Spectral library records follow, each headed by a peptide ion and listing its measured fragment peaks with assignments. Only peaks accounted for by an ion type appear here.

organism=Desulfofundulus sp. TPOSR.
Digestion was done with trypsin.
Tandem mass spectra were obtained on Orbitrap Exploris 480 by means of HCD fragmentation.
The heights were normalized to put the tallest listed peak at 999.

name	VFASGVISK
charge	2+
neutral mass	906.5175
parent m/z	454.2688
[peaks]
120.081  735 imm(F),
129.103  166 y1-H2O,
130.087  19 y1-NH3,
147.113  58 y1,
201.124  19 internal-IS,
216.136  30 y2-H2O,
219.150  774 a2,
234.146  184 y2,
244.131  39 internal-SGV,
247.145  270 b2,
315.167  135 internal-ASGV,
318.184  24 b3,
329.220  21 y3-H2O,
347.231  184 y3,
357.215  38 internal-SGVI,
395.729  29 y8-H2O 2+,
434.240  32 a5,
446.303  17 y4,
462.234  64 b5,
503.320  86 y5,
590.353  366 y6,
643.384  60 y7-H2O,
644.356  20 y7-NH3,
656.386  30 b7-H2O,
661.393  999 y7,
790.448  27 y8-H2O,
808.459  371 y8
How sure: confident